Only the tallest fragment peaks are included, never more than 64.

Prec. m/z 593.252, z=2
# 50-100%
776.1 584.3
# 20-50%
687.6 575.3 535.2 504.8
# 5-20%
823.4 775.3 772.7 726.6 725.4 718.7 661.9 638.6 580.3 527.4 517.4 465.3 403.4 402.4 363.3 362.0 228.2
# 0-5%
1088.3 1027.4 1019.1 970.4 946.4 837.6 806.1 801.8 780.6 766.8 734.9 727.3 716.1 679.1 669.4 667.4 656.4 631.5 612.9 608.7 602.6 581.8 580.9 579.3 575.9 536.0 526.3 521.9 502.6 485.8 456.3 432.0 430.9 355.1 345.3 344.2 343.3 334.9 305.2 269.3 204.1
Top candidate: GTGFS[Phospho]FFGTGK [0.95]
Share of listed intensity explained: 30% | Bond coverage: 6 of 10 | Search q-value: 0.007 | Measured neutral mass: 1184.489 Da
Annotation: 204.1 [y2]; 305.2 [y3]; 363.3 [b4]; 465.3 [y9-H3PO4 2+]; 579.3 [b6-H3PO4]; 584.3 [parent-H2O 2+]; 656.4 [y6]; 725.4 [y7-H3PO4]; 726.6 [b7-H3PO4]; 823.4 [y7]; 970.4 [y8]; 1027.4 [y9]

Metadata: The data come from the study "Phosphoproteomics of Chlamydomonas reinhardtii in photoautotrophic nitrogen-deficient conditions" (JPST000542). Conditions of this sample: organism: Chlamydomonas reinhardtii; material: cells; genotype: wild type; medium: photoautotrophic, nitrogen-deficient, air with 5% CO2. The enzyme used for digestion was trypsin. The experiment used LTQ Orbitrap as its mass spectrometer. Fragment masses are of low resolution, good to about 0.5 m/z.